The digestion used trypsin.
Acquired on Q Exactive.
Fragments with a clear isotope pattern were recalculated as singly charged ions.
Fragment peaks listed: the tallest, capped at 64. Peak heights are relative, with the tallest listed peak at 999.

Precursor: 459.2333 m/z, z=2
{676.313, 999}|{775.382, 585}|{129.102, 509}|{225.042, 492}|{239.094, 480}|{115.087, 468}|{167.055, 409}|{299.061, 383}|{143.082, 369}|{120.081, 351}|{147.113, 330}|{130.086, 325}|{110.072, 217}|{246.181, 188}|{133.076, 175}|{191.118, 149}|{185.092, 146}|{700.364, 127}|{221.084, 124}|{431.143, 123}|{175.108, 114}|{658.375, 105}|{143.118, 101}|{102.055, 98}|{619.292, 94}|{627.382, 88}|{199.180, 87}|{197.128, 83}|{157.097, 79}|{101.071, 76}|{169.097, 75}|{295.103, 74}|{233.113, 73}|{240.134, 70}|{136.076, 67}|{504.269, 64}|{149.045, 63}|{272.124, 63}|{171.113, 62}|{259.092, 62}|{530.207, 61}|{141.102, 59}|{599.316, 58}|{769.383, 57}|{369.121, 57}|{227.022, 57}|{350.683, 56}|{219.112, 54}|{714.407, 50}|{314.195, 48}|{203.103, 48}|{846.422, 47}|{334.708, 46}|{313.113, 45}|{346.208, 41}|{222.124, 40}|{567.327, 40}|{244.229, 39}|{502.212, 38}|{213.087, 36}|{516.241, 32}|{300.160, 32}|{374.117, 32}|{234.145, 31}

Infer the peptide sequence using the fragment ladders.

Precursor m/z = 459.2333, charge = 2+, neutral mass = 916.452 Da.

y series from the C-terminal end, starting value H2O + H+ (19.018):
y1 147.113: +128.095 = K
y2 246.181: +99.068 = V
y4 504.269: +258.088 = a gap consistent with E + E
y5 619.292: +115.023 = D
y6 676.313: +57.021 = G
y7 775.382: +99.069 = V
y8 846.422: +71.040 = A
Gap between the last y ion and the whole peptide (MH+): 71.04 = A

That gives AAVGD[gap 258.088]VK; these steps do not settle the rest.

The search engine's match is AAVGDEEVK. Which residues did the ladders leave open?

EE accounts for the 258.088 gap (calc. 258.085).
Whole peptide: calculated 916.450 Da, measured 916.452.

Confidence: 0.99
Marked peaks: y1 at 147.11; y2 at 246.18; y4 at 504.27; y5 at 619.29; y6 at 676.31; y7 at 775.38; y8 at 846.42; b2 at 143.08; y1-H2O at 129.10; y1-NH3 at 130.09; a2 at 115.09; internal VGD at 272.12; internal DEE at 374.12; internal GDEE at 431.14; imm. E at 102.06